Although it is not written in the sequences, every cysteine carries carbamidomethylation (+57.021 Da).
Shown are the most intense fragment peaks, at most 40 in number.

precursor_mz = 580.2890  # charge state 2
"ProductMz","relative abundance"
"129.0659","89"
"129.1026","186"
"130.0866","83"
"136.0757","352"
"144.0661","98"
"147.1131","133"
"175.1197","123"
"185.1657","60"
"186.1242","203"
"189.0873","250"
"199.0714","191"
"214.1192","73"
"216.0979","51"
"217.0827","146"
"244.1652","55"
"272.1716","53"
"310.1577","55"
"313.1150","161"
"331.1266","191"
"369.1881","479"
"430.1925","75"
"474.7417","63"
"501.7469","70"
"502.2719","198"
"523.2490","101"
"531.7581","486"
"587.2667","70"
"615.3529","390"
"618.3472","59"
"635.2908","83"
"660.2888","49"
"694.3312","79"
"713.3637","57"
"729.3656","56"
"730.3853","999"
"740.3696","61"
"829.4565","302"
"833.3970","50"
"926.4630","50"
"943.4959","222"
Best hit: DTNVDLNNVR (prob. 0.99)
Monoisotopic mass: 1158.5629 Da
Explained intensity: 56%
Order not shown by the fragments: D1-T2, N7-V9
Assignments:
175.12: y1
186.12: internal NV-CO
189.09: a2
199.07: b2-H2O
214.12: internal NV
216.10: internal TN
217.08: b2
313.12: b3-H2O
331.13: b3
430.19: b4
502.27: y4
615.35: y5
713.36: y6-NH3
730.39: y6
829.46: y7
926.46: y8-NH3
943.50: y8

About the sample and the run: Enzymatic digestion was performed using trypsin. The experiment used HCD for fragmentation.